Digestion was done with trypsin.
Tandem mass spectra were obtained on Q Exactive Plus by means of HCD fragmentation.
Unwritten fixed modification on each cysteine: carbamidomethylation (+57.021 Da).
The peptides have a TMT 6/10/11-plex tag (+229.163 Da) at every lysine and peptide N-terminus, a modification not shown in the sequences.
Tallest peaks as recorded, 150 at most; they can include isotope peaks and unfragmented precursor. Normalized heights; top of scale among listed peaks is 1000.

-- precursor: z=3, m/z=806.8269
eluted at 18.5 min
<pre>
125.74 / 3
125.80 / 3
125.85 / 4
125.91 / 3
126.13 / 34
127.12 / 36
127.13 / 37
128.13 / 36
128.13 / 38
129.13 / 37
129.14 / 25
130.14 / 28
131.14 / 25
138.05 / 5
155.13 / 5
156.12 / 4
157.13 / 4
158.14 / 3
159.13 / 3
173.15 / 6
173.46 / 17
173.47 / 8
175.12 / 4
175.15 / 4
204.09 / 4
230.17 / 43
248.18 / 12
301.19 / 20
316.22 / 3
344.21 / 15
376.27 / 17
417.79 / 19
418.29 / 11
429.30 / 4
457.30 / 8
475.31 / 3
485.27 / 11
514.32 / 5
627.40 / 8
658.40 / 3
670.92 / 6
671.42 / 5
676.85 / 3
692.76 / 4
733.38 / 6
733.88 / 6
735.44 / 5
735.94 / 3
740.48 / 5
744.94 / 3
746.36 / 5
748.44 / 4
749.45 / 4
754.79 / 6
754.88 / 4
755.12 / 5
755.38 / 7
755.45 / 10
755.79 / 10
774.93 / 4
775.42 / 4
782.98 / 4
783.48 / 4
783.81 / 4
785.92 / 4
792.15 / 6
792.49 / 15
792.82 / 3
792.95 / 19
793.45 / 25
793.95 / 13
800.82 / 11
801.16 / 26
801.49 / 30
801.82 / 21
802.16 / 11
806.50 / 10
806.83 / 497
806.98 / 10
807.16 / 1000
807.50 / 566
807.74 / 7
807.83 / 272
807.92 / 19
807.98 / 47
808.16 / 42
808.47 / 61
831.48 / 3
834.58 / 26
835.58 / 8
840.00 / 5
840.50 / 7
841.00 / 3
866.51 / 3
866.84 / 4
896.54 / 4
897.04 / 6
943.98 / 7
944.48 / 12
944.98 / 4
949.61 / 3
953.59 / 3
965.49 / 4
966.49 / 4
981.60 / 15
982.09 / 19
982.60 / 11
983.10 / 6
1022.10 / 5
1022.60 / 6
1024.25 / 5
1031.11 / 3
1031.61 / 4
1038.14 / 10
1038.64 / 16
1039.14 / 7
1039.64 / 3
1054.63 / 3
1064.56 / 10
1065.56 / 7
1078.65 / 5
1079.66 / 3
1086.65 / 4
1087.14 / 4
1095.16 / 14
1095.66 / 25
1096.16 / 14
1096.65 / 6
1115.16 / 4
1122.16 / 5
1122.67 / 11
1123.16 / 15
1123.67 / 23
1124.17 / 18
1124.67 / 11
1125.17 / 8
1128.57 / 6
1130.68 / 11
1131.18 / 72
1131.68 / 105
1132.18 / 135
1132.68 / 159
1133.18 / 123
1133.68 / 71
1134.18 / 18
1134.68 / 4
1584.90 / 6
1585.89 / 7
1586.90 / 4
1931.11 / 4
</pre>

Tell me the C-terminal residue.
K, that is, lysine.

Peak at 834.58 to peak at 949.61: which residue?
For a gap of 115.03, the match is aspartate (D), with residue mass 115.03.

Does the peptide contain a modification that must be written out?
Nope.

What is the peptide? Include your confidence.
NLGLLNKEEDTKK, probability 99%

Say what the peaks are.
reporter ion (126.13) | reporter ion (127.12) | reporter ion (127.13) | reporter ion (128.13) | reporter ion (128.13) | reporter ion (129.13) | reporter ion (129.14) | reporter ion (130.14) | reporter ion (131.14) | cleaved tag (230.17) | a1 (316.22) | b1 (344.21) | y1 (376.27) | y3++ (417.79) | y3++ isotope (418.29) | a2 (429.30) | b2 (457.30) | y4++ (475.31) | b3 (514.32) | b4 (627.40) | b8++ (670.92) | b8++ isotope (671.42) | b9++ (735.44) | b9++ isotope (735.94) | b5 (740.48) | y7++ (782.98) | y7++ isotope (783.48) | b10++ (792.95) | b10++ isotope (793.45) | b10++ 2nd isotope (793.95) | precursor-H2O+++ (800.82) | precursor-NH3+++ (801.16) | precursor-NH3+++ isotope (801.49) | precursor-NH3+++ 2nd isotope (801.82) | precursor-NH3+++ 3rd isotope (802.16) | precursor+++ (806.83) | precursor+++ isotope (807.16) | precursor+++ 2nd isotope (807.50) | precursor+++ 3rd isotope (807.83) | y8-NH3++ (831.48) | y3 (834.58) | y3 isotope (835.58) | y8++ (840.00) | y8++ isotope (840.50) | y8++ 2nd isotope (841.00) | y9++ (896.54) | y9++ isotope (897.04) | y4 (949.61) | y11++ (981.60) | y11++ isotope (982.09) | y11++ 2nd isotope (982.60) | y11++ 3rd isotope (983.10) | b12++ (1022.10) | b12++ isotope (1022.60) | y12++ (1038.14) | y12++ isotope (1038.64) | y12++ 2nd isotope (1039.14) | y12++ 3rd isotope (1039.64) | y5 (1078.65) | y5 isotope (1079.66) | b10 (1584.90)

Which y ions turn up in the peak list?
y1, y3, y4, y5, y7, y8, y9, y11 and y12.

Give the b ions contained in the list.
b1, b2, b3, b4, b5, b8, b9, b10 and b12.

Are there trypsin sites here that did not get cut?
2 in total, after K7 and K12.

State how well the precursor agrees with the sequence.
Compared with the calculated m/z (806.8294), the error amounts to -3.2 ppm.